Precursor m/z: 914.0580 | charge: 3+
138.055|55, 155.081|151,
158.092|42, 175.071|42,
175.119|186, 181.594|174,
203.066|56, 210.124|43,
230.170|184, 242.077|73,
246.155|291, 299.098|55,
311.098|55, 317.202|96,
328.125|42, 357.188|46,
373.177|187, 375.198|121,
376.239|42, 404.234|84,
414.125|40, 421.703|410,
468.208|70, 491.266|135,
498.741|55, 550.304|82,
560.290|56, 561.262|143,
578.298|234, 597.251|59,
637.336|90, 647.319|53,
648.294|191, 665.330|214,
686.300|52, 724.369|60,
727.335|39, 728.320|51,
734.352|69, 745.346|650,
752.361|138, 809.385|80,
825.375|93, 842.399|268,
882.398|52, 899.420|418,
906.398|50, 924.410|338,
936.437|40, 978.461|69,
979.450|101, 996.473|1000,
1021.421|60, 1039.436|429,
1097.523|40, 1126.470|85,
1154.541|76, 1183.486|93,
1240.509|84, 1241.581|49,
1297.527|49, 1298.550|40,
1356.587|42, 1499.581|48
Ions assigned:
* 175.119 = y1
* 246.155 = y2
* 375.198 = y3
* 561.262 = y5
* 648.294 = y6
* 745.346 = y7
* 373.177 = y7++
* 842.399 = y8
* 421.703 = y8++
* 899.420 = y9
* 996.473 = y10
* 498.741 = y10++
* 1097.523 = y11
* 1154.541 = y12
* 1241.581 = y13
* 317.202 = b1
* 404.234 = b2
* 491.266 = b3
* 578.298 = b4
* 665.330 = b5
* 752.361 = b6
* 809.385 = b7
* 924.410 = b8
* 1039.436 = b9
* 1126.470 = b10
* 1183.486 = b11
* 1240.509 = b12
* 1297.527 = b13
* 1499.581 = b15
* 158.092 = y1-NH3
* 357.188 = y3-H2O
* 727.335 = y7-H2O
* 728.320 = y7-NH3
* 825.375 = y8-NH3
* 882.398 = y9-NH3
* 978.461 = y10-H2O
* 979.450 = y10-NH3
* 560.290 = b4-H2O
* 647.319 = b5-H2O
* 734.352 = b6-H2O
* 906.398 = b8-H2O
* 1021.421 = b9-H2O
* 376.239 = a2
* 550.304 = a4
* 637.336 = a5
* 724.369 = a6
* 155.081 = internal PG
* 175.071 = internal SS
* 203.066 = internal DS
* 468.208 = internal PPSGE
* 597.251 = internal PPSGEE
* 230.170 = tag ion
Peptide call: (tmt)-SSSSSSGDDSGGGSDSGTPGPPSGEEAR
Certainty: confident
Could also be: -
Elemental formula: C102[13C]4H167N32[15N]O52
Precursor mass error: -0.8 ppm
Intensity explained: 92%
Backbone bonds with an ion: 25 of 27
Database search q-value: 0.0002
Observed mass: 2739.152 Da
Residues whose order the peaks leave open: S14-D15, G24-E25

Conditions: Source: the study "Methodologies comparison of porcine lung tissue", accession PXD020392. Source species: Sus scrofa domesticus. Experimental condition: material: lung tissue; tmt mix: control and hydrogen sulfide inhalation lung samples; fraction: fraction 4. Protease for the digest: trypsin. Spectra from Orbitrap Fusion Lumos, fragmentation method HCD.